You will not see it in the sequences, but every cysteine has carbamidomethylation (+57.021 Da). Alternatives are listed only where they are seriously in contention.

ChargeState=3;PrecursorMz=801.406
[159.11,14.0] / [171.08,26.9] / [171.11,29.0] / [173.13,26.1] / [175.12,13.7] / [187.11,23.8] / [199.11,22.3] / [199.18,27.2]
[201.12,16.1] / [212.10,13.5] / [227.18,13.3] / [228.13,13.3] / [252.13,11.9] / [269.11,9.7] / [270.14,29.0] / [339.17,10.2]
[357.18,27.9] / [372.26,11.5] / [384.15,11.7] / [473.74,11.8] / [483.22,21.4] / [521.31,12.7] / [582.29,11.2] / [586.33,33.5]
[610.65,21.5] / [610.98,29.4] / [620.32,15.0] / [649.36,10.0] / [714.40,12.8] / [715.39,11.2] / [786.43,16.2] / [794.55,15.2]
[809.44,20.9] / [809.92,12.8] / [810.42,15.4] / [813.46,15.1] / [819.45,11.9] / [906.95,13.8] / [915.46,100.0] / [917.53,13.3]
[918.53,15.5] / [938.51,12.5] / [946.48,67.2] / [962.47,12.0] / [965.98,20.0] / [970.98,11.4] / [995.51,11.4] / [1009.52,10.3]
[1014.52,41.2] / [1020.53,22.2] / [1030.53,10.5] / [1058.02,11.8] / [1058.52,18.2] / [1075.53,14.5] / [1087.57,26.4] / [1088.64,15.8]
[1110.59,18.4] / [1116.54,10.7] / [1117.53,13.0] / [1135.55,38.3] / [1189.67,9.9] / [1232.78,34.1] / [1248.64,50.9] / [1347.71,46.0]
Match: VSTSPTPDGNVVIDSFHQFAGVK
Certainty: confident
Modifications: none | Formula: C107H164N28O35 | Theoretical neutral mass: 2401.1914 Da | Share of listed intensity explained: 44% | Residues the ladder does not order: V1-S2, P7-V11, S15-F16, F19-K23
Fragment matches:
- y17^2, 915.46
- y11, 1248.64
- y12, 1347.71
- y19^2, 1014.52
- y10, 1135.55
- b3-H2O, 270.14
- b4-H2O, 357.18
- b2, 187.11
- y9, 1020.53
- internal PDGNV, 483.22
- y18^2, 965.98
- y20^2 13C, 1058.52
- y7, 786.43
- a2, 159.11
- y17-NH3^2, 906.95
- internal AGV, 228.13
- y10-H2O, 1117.53
- y5, 521.31
- y20^2, 1058.02
- internal PDGN, 384.15
- internal PDGNVV, 582.29
- y13-NH3^2, 715.39
- y6, 649.36

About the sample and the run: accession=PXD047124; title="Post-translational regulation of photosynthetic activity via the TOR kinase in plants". Organism: Nicotiana benthamiana. Recorded for this sample: material: leaf; treatment: vehicle (DMSO). Proteins were subjected to digestion with trypsin. Fragmentation by HCD; spectra measured on Q Exactive.